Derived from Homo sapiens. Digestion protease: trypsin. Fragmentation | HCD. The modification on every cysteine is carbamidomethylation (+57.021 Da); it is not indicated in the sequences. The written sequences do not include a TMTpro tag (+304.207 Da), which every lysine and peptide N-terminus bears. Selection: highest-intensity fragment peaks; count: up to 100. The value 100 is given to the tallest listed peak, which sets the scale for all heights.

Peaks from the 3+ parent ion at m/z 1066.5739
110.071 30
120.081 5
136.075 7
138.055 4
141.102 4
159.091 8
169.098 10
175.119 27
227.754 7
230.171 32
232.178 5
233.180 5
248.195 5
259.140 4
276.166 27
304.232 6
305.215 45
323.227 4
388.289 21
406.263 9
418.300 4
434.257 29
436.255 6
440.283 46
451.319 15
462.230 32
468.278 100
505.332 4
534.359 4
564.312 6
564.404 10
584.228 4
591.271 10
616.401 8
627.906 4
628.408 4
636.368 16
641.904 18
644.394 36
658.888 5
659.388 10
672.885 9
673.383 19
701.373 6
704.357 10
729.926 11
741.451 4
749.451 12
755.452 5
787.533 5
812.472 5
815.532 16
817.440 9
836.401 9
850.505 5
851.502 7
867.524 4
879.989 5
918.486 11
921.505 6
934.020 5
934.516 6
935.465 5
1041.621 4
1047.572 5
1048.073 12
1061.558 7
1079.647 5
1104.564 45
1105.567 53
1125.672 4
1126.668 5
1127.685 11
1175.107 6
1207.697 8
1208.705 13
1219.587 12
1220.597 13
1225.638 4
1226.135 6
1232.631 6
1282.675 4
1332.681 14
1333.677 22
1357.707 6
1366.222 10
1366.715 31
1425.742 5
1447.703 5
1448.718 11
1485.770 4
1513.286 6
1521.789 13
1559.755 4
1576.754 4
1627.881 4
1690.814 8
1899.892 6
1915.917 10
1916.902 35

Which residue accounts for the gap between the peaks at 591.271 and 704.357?
The separation is 113.086, consistent with leucine or isoleucine (L/I) at residue mass 113.084.

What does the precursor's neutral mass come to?
3196.700 Da, obtained as 3 × (m/z − 1.00728).

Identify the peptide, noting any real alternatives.
1. YPALTKPENQDIDWTLLEGETR	almost certain

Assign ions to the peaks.
136.075 -> Imm-Y | 159.091 -> Imm-W | 175.119 -> y1 | 259.140 -> y2-NH3 | 276.166 -> y2 | 305.215 -> whole tag | 440.283 -> a1 | 462.230 -> y4 | 468.278 -> b1 | 584.228 -> internal PENQD | 591.271 -> y5 | 636.368 -> b3 | 641.904 -> b6++ | 704.357 -> y6 | 749.451 -> b4 | 815.532 -> internal PALTK | 817.440 -> y7 | 836.401 -> y14-H2O++ | 850.505 -> b5 | 918.486 -> y8 | 1047.572 -> b13++ | 1048.073 -> b13++ isotope | 1104.564 -> y9 | 1105.567 -> y9 isotope | 1219.587 -> y10 | 1220.597 -> y10 isotope | 1332.681 -> y11 | 1333.677 -> y11 isotope | 1447.703 -> y12 | 1915.917 -> y16

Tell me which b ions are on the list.
b1, b3, b4, b5, b6 and b13.

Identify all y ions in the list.
y1, y2, y4, y5, y6, y7, y8, y9, y10, y11, y12 and y16.